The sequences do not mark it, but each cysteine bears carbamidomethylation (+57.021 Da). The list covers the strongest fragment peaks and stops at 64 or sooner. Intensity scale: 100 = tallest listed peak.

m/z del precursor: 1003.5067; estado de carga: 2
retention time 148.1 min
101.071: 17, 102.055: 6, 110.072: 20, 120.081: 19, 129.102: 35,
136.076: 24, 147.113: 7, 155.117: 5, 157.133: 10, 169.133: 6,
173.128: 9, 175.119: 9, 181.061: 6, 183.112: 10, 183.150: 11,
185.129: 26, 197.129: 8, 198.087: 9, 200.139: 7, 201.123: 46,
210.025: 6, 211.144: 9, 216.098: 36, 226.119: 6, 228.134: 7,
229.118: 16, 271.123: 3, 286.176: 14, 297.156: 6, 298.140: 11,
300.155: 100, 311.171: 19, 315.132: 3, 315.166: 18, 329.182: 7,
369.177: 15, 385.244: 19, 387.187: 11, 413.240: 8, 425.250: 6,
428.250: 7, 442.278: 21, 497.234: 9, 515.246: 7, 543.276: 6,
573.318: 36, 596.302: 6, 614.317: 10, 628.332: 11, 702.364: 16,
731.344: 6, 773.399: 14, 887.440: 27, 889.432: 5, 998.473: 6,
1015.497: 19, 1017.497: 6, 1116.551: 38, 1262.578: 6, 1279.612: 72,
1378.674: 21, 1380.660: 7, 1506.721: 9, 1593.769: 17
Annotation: 286.176: y3 +PLG | 442.278: y4 +R | 573.318: y5 +M | 702.364: y6 +E | 773.399: y7 +A | 887.440: y8 +N | 1015.497: y9 +Q | 1116.551: y10 +T | 1279.612: y11 +Y | 1378.674: y12 +V | 1593.769: y14 +SQ | 185.129: b2 +IA | 300.155: b3 +D | 413.240: b4 +I | 628.332: b6 +SQ | 425.250: y4-NH3 | 998.473: y9-NH3 | 1262.578: y11-NH3 | 157.133: a2 | 385.244: a4 | 173.128: internal-IS-CO | 183.112: internal-IS-H2O | 183.150: internal-PL-CO | 198.087: internal-SQ-H2O | 200.139: internal-QV-CO | 201.123: internal-IS | 211.144: internal-PL | 216.098: internal-SQ | 228.134: internal-QV | 229.118: internal-DI | 297.156: internal-SQV-H2O | 311.171: internal-ISQ-H2O | 315.132: internal-NAE | 315.166: internal-SQV | 329.182: internal-ISQ | 387.187: internal-ADIS | 428.250: internal-ISQV | 101.071: imm. Q | 102.055: imm. E | 136.076: imm. Y
First choice: IADISQVYTQNAEMRPLG - confident
Modifications: none
Error: +2.5 ppm
Matched intensity: 77%
Protein: Proteasome subunit alpha type-6 (PSMA6, P60900)
Protein positions: 118-135
Taxon: Homo sapiens
Observed mass: 2004.999 Da

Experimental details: The sample was prepared from Homo sapiens. Conditions of this sample: material: peripheral blood mononuclear cells; treatment: inflammatory stimulation plus dexamethasone; extract: cytoplasmic proteins. Acquired with HCD fragmentation.